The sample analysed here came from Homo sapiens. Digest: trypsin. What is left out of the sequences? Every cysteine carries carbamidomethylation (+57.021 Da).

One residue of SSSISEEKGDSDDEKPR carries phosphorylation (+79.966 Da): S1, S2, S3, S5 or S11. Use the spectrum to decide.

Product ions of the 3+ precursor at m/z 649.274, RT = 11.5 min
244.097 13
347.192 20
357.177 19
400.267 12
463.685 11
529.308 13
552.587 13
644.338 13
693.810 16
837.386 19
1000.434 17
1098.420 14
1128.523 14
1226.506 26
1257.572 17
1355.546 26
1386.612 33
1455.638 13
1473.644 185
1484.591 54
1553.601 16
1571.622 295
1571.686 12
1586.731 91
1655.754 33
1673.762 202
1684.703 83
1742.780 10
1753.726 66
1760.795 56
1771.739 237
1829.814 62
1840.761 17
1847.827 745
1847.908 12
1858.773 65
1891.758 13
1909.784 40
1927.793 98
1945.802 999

The modification lies on S11, hence SSSISEEKGDS(+79.97)DDEKPR. On the basis of y10 at 1226.506, y11 at 1355.546 and y12 at 1484.591, the site that fits is S11, not S5. Judged by y12 at 1484.591, y13 at 1571.622 and y14 at 1684.703, the fit is to S11 and not to S3. For y13 at 1571.622, y14 at 1684.703 and y15 at 1771.739, S11 gives a match and placement on S2 gives none.

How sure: very strong
Fragment annotation:
b4-H2O	357.18
y3	400.27
y7^2	463.69
y4	529.31
y5	644.34
y12-H3PO4^2	693.81
y15-H3PO4^2	837.39
y9-H3PO4	1000.43
y9	1098.42
y10-H3PO4	1128.52
y10	1226.51
y11-H3PO4	1257.57
y11	1355.55
y12-H3PO4	1386.61
y13-H3PO4	1473.64
y12	1484.59
y13-H2O	1553.60
y13	1571.62
y14-H3PO4	1586.73
y15-H3PO4	1673.76
y14	1684.70
y15-H2O	1753.73
y16-H3PO4	1760.80
y15	1771.74
y16-H2O	1840.76
y16	1858.77
parent	1945.80